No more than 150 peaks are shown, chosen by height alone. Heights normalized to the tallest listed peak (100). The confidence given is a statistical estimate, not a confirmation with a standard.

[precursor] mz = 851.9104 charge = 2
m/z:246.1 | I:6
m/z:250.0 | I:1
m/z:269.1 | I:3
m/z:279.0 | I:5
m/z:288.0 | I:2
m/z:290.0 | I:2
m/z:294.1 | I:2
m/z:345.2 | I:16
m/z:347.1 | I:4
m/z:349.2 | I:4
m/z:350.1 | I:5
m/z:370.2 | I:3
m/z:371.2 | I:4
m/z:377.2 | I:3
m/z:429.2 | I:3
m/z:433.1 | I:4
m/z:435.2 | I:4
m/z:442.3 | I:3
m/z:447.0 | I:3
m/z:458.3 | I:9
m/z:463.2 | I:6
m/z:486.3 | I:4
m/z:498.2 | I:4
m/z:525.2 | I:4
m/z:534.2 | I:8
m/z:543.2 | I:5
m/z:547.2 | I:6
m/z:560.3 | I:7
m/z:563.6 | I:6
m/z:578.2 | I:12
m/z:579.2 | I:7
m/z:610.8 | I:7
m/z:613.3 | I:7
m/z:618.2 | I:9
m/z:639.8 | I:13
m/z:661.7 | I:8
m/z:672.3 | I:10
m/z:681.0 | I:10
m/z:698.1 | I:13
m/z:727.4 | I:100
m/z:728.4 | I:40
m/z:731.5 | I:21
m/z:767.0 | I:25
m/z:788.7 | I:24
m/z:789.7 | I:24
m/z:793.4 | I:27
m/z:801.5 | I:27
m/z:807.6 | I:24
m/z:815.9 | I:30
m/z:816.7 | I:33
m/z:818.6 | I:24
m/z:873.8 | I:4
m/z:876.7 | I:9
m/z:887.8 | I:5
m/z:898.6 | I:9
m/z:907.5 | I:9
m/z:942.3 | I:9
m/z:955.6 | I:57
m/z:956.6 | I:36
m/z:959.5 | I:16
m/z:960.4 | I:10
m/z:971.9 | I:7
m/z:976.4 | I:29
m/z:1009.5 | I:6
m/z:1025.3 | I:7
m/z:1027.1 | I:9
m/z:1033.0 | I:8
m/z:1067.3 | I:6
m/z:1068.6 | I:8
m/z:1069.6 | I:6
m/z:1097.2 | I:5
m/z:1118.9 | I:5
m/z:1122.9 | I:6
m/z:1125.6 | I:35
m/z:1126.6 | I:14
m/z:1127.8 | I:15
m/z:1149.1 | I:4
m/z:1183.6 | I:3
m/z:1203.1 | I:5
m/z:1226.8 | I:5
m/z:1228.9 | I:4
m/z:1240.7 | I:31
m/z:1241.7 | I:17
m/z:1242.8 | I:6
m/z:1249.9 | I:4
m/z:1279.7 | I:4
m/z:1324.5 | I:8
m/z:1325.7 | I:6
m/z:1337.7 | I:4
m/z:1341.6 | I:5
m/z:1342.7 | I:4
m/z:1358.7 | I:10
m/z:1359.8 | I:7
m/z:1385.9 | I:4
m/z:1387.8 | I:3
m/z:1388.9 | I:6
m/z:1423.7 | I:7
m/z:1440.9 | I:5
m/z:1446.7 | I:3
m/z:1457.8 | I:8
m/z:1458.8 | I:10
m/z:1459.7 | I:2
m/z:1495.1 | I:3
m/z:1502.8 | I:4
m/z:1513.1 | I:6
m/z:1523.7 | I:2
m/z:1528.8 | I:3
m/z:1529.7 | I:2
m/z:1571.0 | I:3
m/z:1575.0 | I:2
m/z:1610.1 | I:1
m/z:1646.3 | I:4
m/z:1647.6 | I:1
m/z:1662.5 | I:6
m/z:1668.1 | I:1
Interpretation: SNNFDGLNNPD[+57.0215]IVAR (moderate)
Neutral mass: 1701.806 Da
Peaks accounted for: y2 (246.1) | y3 (345.2) | y4 (458.3) | y6 (727.4) | y8 (955.6) | y9 (1068.6) | y10 (1125.6) | y11 (1240.7) | y12 (1387.8) | b4 (463.2) | b5 (578.2) | b9 (976.4) | b12 (1358.7) | b13 (1457.8) | b14 (1528.8) | y5-NH3 (613.3) | b5-H2O (560.3) | b6-NH3 (618.2) | b9-NH3 (959.5) | b12-NH3 (1341.6) | a4 (435.2) | y6 isotope (728.4) | y8 isotope (956.6) | b9-NH3 isotope (960.4) | y9 isotope (1069.6) | y10 isotope (1126.6) | y11 isotope (1241.7) | b12-NH3 isotope (1342.7) | b12 isotope (1359.8) | b14 isotope (1529.7)

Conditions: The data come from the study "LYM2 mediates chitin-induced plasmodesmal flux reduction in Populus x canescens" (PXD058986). Species: Populus tremula x Populus alba. The study asks whether poplar LYM2 paralogs and PcLYM2-2 splice variants are made as proteins and bind chitin. Leaf protein extracts of soil-grown grey poplar were enriched on chitin magnetic beads, and the pull-downs were separated by SDS-PAGE, digested in-gel and analysed by LC-MS/MS; there is no control group. The sample: strain: INRA 717-1B4; material: leaf; extract: chitin bead affinity pull-down, SDS-PAGE gel slice in-gel tryptic digest. The digestion used trypsin. Source instrument: LTQ Orbitrap Velos. Fragment masses are of low resolution, good to about 0.5 m/z.